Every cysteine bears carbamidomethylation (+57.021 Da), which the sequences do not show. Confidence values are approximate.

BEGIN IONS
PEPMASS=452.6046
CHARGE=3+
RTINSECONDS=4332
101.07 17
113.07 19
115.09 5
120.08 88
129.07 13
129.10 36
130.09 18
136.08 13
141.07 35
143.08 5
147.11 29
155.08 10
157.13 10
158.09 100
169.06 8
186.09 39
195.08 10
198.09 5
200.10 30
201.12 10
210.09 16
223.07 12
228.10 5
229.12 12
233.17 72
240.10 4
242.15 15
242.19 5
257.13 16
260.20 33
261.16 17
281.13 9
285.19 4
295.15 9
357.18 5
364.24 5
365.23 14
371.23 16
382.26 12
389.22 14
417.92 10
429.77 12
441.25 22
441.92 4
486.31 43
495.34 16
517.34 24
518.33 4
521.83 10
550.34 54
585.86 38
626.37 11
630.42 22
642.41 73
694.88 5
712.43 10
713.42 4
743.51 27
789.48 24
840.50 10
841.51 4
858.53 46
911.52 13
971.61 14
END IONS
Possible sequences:
  NAAGALDLLKELK, 99%
PTMs: none
Precursor mass error: +7.3 ppm
Matched intensity: 55%
From protein: Transcription elongation factor A protein 1 (TCEA1, P23193)
Observed mass: 1354.792 Da
Order taken from the database: N1-A2, K10-E11
Peak annotations: internal AG-CO at 101.07; internal AA-CO at 115.09; internal AG at 129.07; y1-H2O at 129.10; y1-NH3 at 130.09; internal AA at 143.08; y1 at 147.11; a2 at 158.09; b2-NH3 at 169.06; b2 at 186.09; internal AAG at 200.10; internal LD-CO at 201.12; internal LD at 229.12; b3-NH3 at 240.10; internal GAL at 242.15; y2-H2O at 242.19; b3 at 257.13; y2 at 260.20; internal GALD at 357.18; y3-H2O at 371.23; y7++ at 429.77; y8++ at 486.31; y4 at 517.34; y9++ at 521.83; y10++ at 550.34; y11++ at 585.86; y5 at 630.42; y6 at 743.51; y7-NH3 at 841.51; y7 at 858.53; y8 at 971.61

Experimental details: The sample was obtained from Homo sapiens. Enzyme: trypsin. The peptide ions were fragmented by HCD.